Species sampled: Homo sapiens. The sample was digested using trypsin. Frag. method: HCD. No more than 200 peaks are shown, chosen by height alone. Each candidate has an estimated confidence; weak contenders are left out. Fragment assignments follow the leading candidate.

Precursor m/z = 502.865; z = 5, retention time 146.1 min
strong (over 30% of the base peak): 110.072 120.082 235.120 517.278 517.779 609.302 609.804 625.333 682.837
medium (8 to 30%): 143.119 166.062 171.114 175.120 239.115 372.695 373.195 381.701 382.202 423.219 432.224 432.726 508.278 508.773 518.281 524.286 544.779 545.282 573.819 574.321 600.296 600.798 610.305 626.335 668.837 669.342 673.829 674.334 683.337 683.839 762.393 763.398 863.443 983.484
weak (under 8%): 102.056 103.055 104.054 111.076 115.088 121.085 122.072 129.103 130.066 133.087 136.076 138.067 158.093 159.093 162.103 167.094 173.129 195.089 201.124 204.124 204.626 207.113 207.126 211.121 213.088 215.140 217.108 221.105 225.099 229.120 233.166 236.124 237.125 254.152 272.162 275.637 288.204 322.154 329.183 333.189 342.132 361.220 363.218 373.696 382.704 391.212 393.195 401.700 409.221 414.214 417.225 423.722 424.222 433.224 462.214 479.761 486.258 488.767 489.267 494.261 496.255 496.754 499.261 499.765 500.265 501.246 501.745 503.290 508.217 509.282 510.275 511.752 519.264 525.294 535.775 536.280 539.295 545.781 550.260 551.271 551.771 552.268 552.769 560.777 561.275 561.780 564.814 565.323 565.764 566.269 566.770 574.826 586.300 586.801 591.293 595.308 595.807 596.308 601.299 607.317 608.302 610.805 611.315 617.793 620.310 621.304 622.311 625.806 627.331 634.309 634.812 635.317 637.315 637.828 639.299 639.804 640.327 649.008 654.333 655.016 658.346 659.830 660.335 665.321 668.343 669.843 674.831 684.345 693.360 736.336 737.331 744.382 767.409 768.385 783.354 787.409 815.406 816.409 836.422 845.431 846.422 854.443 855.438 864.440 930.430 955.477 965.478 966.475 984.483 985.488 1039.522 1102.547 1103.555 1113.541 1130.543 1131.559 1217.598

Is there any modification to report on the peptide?
No modifications to list.

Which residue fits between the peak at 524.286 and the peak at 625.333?
With a residue mass of 101.048, threonine (T) matches the gap of 101.047.

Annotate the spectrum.
ion	m/z
immonium E	102.056
immonium H	110.072
immonium H isotope	111.076
immonium F	120.082
immonium F isotope	121.085
immonium Y	136.076
internal GL-CO	143.119
y1-NH3	158.093
internal GL	171.114
internal SL-CO	173.129
y1	175.120
internal SL	201.124
a2	207.126
internal TH-CO	211.121
internal PD	213.088
internal LT	215.140
b2-H2O	217.108
internal TH-H2O	221.105
internal HS	225.099
internal LD	229.120
b2	235.120
b2 isotope	236.124
b2 2nd isotope	237.125
internal TH	239.115
internal GLT-H2O	254.152
internal GLT	272.162
b5^2	275.637
b3	322.154
internal PDE	342.132
y3	361.220
y6-H2O^2	372.695
y6-H2O^2 isotope	373.195
y6-H2O^2 2nd isotope	373.696
y6^2	381.701
y6^2 isotope	382.202
y6^2 2nd isotope	382.704
internal GLTH	409.221
b4-H2O	417.225
y7-H2O^2	423.219
y7-H2O^2 isotope	423.722
y7-H2O^2 2nd isotope	424.222
y7^2	432.224
y7^2 isotope	432.726
y7^2 2nd isotope	433.224
y8-H2O^2	479.761
y8^2	488.767
y8^2 isotope	489.267
p-H2O^5	499.261
y9^2	517.278
y9^2 isotope	517.779
y9^2 2nd isotope	518.281
y4	524.286
b10-H2O^2	535.775
b10-H2O^2 isotope	536.280
b10^2	544.779
b10^2 isotope	545.282
b10^2 2nd isotope	545.781
b5	550.260
y10-H2O^2	564.814
y10^2	573.819
y10^2 isotope	574.321
y10^2 2nd isotope	574.826
b11-H2O^2	600.296
b11-H2O^2 isotope	600.798
b11-H2O^2 2nd isotope	601.299
y5-H2O	607.317
y5-NH3	608.302
b11^2	609.302
b11^2 isotope	609.804
b11^2 2nd isotope	610.305
b11^2 3rd isotope	610.805
y5	625.333
y5 isotope	626.335
b12-H2O^2	673.829
b12-H2O^2 isotope	674.334
b12-H2O^2 2nd isotope	674.831
b12^2	682.837
b12^2 isotope	683.337
b12^2 2nd isotope	683.839
b12^2 3rd isotope	684.345
y6-H2O	744.382
y6	762.393
y6 isotope	763.398
y7-H2O	845.431
y7-NH3	846.422
y7	863.443
y7 isotope	864.440
b11	1217.598

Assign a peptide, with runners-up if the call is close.
PHSLDGLRPDEFLGLTHTYSVR, probability 99%